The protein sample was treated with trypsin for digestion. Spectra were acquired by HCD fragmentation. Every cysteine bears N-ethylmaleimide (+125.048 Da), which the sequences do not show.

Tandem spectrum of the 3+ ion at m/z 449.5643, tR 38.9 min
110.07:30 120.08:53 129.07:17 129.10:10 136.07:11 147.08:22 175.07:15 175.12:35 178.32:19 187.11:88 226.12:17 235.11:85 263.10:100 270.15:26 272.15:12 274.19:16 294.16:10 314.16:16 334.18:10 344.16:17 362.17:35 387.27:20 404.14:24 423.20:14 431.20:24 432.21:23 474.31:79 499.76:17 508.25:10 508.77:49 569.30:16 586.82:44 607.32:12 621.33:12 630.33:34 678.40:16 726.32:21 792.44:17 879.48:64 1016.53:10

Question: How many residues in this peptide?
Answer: 13 amino acid residues.

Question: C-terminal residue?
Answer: R, arginine.

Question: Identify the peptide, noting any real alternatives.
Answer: SSGVHSNGFSLVR
Reliability: secure, 99%

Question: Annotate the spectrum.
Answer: 110.07 -> imm(H) | 120.08 -> imm(F) | 147.08 -> a2 | 175.07 -> b2 | 175.12 -> y1 | 235.11 -> internal FS | 274.19 -> y2 | 294.16 -> internal GVH | 387.27 -> y3 | 474.31 -> y4 | 499.76 -> y9-H2O++ | 508.77 -> y9++ | 586.82 -> y11++ | 621.33 -> y12-H2O++ | 630.33 -> y12++ | 678.40 -> y6 | 726.32 -> b8 | 792.44 -> y7 | 879.48 -> y8 | 1016.53 -> y9

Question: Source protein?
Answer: Bifunctional purine biosynthetic protein ADE1 (ADE1, Q99148, Yarrowia lipolytica), residues 620 to 632; number of other genes with the same peptide: 3.